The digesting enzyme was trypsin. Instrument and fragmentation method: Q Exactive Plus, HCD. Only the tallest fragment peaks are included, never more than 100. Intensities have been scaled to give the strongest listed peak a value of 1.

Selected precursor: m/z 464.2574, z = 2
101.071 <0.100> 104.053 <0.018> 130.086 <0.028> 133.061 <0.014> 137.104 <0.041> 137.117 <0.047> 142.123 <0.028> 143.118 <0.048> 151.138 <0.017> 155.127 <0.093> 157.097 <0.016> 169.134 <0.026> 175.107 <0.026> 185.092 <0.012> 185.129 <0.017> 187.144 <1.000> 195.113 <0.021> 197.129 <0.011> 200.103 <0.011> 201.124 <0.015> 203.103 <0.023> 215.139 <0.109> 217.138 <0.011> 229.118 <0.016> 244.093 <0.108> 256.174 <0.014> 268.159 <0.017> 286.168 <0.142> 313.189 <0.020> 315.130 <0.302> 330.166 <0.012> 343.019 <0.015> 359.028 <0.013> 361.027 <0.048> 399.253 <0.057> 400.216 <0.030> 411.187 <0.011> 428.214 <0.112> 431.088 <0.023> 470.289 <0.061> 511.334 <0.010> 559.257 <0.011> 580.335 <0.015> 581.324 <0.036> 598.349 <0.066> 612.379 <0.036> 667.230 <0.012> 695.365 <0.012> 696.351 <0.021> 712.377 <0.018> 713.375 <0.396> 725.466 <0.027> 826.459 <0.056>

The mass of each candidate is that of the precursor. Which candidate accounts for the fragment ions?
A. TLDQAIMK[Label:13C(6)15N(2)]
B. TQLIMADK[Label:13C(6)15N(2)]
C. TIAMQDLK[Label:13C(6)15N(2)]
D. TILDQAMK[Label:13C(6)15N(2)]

A

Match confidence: 0.99
Assigned peaks:
101.071	immonium Q
104.053	immonium M
137.117	y1-H2O
155.127	y1
185.129	int(AI)
187.144	a2
197.129	b2-H2O
200.103	int(QA)
201.124	int(LD-CO)
215.139	b2
229.118	int(LD)
244.093	int(DQ)
268.159	y2-H2O
286.168	y2
313.189	int(QAI)
315.130	int(DQA)
330.166	b3
399.253	y3
428.214	int(LDQA)
470.289	y4
581.324	y5-NH3
598.349	y5
695.365	y6-H2O
696.351	y6-NH3
713.375	y6
826.459	y7